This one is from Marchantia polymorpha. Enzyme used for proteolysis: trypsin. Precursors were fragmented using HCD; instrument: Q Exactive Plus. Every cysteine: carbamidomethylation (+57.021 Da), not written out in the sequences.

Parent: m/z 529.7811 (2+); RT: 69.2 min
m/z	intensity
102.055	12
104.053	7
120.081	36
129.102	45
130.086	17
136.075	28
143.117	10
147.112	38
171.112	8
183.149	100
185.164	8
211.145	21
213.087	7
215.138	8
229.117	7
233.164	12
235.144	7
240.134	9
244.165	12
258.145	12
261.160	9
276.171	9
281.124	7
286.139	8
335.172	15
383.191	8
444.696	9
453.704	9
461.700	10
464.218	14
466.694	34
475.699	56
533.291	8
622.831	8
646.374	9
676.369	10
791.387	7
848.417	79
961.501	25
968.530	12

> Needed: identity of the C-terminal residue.
K, that is, lysine.

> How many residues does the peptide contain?
A total of 10 residues.

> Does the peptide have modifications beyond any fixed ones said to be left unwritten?
No.

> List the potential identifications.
{"PIGDLVEGMK": "confident, 99%"}

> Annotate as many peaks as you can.
imm(E) 102.055
imm(M) 104.053
y1-18 129.102
y1-17 130.086
internal IG-28 143.117
y1 147.112
internal IG 171.112
a2 183.149
b2 211.145
internal DL 229.117
internal IGD 286.139
y3 335.172
b4 383.191
y4 464.218
y6 676.369
y7 791.387
y8 848.417
y9 961.501